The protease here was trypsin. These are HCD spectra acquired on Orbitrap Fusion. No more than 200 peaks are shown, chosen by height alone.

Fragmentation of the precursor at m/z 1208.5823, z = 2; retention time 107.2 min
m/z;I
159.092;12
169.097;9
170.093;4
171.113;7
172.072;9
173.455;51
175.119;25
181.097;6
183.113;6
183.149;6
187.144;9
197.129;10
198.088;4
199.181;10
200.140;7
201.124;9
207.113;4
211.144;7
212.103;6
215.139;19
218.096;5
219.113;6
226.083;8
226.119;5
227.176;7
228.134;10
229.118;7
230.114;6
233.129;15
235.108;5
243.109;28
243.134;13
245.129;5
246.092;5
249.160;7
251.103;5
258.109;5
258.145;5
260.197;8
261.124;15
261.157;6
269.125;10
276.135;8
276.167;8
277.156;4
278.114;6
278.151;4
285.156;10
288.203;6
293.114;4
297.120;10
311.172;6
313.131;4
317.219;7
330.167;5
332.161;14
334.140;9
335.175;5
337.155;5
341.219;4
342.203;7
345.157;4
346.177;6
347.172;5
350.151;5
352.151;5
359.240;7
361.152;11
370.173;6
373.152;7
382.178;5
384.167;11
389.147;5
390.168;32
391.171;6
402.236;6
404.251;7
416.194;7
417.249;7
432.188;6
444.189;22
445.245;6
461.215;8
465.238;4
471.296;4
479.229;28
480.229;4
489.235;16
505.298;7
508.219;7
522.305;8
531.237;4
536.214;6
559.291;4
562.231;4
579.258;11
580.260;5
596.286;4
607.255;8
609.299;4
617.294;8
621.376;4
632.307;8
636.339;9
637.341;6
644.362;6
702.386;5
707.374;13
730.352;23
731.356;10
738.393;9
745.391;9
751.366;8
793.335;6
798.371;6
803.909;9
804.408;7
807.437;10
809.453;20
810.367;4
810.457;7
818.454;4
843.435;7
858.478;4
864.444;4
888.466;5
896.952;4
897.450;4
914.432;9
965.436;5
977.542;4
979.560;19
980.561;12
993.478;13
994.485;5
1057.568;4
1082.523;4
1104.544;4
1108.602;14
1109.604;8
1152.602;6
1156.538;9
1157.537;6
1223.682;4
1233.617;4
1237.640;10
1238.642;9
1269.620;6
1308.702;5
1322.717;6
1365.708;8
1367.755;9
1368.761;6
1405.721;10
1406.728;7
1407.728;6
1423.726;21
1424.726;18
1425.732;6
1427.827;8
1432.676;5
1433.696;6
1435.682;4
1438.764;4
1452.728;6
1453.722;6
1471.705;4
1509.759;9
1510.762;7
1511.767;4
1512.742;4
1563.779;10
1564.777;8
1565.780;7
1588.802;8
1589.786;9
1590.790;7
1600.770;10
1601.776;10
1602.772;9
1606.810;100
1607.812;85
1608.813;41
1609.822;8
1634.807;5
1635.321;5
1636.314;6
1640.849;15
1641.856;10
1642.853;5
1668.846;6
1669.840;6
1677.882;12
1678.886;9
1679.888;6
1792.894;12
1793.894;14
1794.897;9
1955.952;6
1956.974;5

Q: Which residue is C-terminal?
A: R = arginine.

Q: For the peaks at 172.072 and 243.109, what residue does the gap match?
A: With a residue mass of 71.037, alanine (A) matches the gap of 71.037.

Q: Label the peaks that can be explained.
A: 175.119 y(1) +R; 288.203 y(2) +I; 359.240 y(3) +A; 522.305 y(4) +Y; 621.376 y(5) +V; 809.453 y(7) +ST; 979.560 y(9) +GI; 1108.602 y(10) +E; 1237.640 y(11) +E; 1365.708 y(12) +Q; 1452.728 y(13) +S; 1509.759 y(14) +G; 1606.810 y(15) +P; 803.909 y(15)++; 1792.894 y(16) +W; 896.952 y(16)++; 1955.952 y(17) +Y; 172.072 b(2) +NG; 243.109 b(3) +A; 461.215 b(5) +FA; 1588.802 y(15)-H2O; 1589.786 y(15)-NH3; 226.083 b(3)-NH3; 373.152 b(4)-NH3; 444.189 b(5)-NH3; 607.255 b(6)-NH3; 793.335 b(7)-NH3; 258.145 int GIS; 276.135 int GAF; 347.172 int GAFA; 370.173 int PGSQ; 382.178 int FAY; 159.092 imm. W; 804.408 y(15)++ isotope; 810.457 y(7) isotope; 897.450 y(16)++ isotope; 980.561 y(9) isotope; 1109.604 y(10) isotope; 1238.642 y(11) isotope; 1453.722 y(13) isotope; 1510.762 y(14) isotope; 1511.767 y(14) 2nd isotope; 1590.790 y(15)-NH3 isotope; 1607.812 y(15) isotope; 1608.813 y(15) 2nd isotope; 1609.822 y(15) 3rd isotope; 1793.894 y(16) isotope; 1794.897 y(16) 2nd isotope

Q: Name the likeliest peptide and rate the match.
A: NGAFAYWPGSQEEGISTVYAIR, probability 0.99

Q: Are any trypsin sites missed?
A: None present.

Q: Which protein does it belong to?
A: Alpha-2-macroglobulin family protein (HMPREF0397_0223, D5RAI8), residues 1211 to 1232.

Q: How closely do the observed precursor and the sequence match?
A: Theoretical m/z 1208.5820; mass error +0.2 ppm.

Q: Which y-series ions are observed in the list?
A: y1, y2, y3, y4, y5, y7, y9, y10, y11, y12, y13, y14, y15, y16 and y17.